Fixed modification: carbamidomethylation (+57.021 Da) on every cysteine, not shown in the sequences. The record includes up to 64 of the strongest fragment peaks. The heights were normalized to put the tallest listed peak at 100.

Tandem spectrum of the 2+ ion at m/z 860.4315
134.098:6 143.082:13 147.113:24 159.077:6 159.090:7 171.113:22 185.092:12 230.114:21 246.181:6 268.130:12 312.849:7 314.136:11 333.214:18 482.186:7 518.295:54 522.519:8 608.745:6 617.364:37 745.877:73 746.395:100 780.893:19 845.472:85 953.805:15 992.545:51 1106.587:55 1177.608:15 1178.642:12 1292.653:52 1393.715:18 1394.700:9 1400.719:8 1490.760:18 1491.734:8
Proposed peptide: AASPTS(fo)ANFVEVGQSVK
How sure: 90%
Monoisotopic mass: 1718.8475 Da | Share of listed intensity explained: 84% | Cleavages seen: 14 of 16 | Protein match: Biotin carboxyl carrier protein of acetyl-CoA carboxylase (accB, P37799) | Residues: 94-110 | Observed mass: 1718.848 Da | Order not shown by the fragments: G13-Q14
Fragment ions: 147.11 is y1 | 246.18 is y2 | 333.21 is y3 | 518.30 is y5 | 617.36 is y6 | 746.40 is y7 | 845.47 is y8 | 992.55 is y9 | 1106.59 is y10 | 1177.61 is y11 | 1292.65 is y12 | 1393.72 is y13 | 1490.76 is y14 | 745.88 is y14^2 | 143.08 is b2 | 230.11 is b3 | 780.89 is y15-NH3^2 | 159.08 is AS internal | 185.09 is SP internal | 314.14 is PTS(fo) internal

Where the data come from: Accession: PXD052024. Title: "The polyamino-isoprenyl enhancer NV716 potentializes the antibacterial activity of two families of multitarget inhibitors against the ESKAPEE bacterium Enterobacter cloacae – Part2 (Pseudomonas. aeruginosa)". The sample was prepared from Pseudomonas aeruginosa BWHPSA046. Conditions of this sample: strain: PAO1; material: total cell lysate; extract: streptavidin enrichment of desthiobiotin-clicked proteins. Peptides were produced with trypsin as the protease. Data were collected on Q Exactive Plus. Peaks come from MaxQuant's processed lists, in which most multiply charged fragments are given as 1+.